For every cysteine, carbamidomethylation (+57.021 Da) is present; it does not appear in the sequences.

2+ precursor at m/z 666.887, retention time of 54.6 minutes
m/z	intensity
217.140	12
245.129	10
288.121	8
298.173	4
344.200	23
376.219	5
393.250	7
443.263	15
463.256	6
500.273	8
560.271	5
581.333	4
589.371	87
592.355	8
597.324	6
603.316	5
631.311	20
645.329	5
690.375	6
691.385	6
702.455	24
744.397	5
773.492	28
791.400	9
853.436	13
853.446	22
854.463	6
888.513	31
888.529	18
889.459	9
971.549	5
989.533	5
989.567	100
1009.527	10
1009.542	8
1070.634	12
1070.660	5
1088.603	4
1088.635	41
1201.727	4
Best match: MLVTDAIPVFVK, 99%
PTMs: none | Chemical formula: C63H105N13O16S | Calculated mass: 1331.7523 Da | Share of listed intensity explained: 75% | Cleavages seen: 8 of 11 | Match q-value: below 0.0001 | Organism: Chryseobacterium nematophagum | Measured neutral mass: 1331.759 Da
What each peak is:
217.140	12	a2
245.129	10	b2
288.121	8	internal TDA
298.173	4	?
344.200	23	b3
376.219	5	y3-NH3
393.250	7	y3
443.263	15	internal PVFV
463.256	6	?
500.273	8	?
560.271	5	b5
581.333	4	?
589.371	87	y5
592.355	8	y11-H2O++
597.324	6	?
603.316	5	a6
631.311	20	b6
645.329	5	?
690.375	6	?
691.385	6	?
702.455	24	y6
744.397	5	b7
773.492	28	y7
791.400	9	?
853.436	13	?
853.446	22	?
854.463	6	?
888.513	31	y8
888.529	18	?
889.459	9	?
971.549	5	y9-H2O
989.533	5	?
989.567	100	y9
1009.527	10	?
1009.542	8	?
1070.634	12	y10-H2O
1070.660	5	?
1088.603	4	?
1088.635	41	y10
1201.727	4	y11

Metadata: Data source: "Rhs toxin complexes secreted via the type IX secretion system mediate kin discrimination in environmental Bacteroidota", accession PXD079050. Organism of origin: Chryseobacterium nematophagum. Recorded for this sample: material: culture supernatant (secreted proteins); time: overnight culture; extract: TCA precipitation. Digestion enzyme: trypsin. Spectra were acquired on timsTOF HT.